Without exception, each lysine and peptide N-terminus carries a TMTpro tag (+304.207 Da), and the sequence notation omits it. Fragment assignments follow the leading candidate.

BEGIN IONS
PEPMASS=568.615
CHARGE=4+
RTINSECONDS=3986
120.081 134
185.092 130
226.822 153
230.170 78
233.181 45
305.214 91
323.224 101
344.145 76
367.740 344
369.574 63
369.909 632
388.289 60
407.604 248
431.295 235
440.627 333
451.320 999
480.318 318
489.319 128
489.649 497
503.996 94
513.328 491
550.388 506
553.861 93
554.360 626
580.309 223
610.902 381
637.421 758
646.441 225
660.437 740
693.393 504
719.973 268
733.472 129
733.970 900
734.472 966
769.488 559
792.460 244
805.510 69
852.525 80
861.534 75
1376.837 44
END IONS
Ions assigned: 451.320 y1 +K, 550.388 y2 +V, 637.421 y3 +S, 734.472 y4 +P, 367.740 y4++, 805.510 y5 +A, 554.360 b4++, 369.909 b4+++, 610.902 b5++ +L, 407.604 b5+++, 660.437 b6++ +V, 440.627 b6+++, 733.970 b7++ +F, 489.649 b7+++, 769.488 b8++ +A, 513.328 b8+++, 861.534 b10++ +PS, 852.525 b10-H2O++, 185.092 int(PS), 120.081 F immonium, 305.214 tag ion
Possible sequences:
* RKVDLVFAPSVK (99%)
PTMs: only the fixed ones
Formula: C87[13C]21H182N20[15N]6O25
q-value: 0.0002
Observed mass: 2270.431 Da
Order not shown by the fragments: R1-D4

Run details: Digestion: trypsin. Instrument used: Orbitrap Fusion Lumos.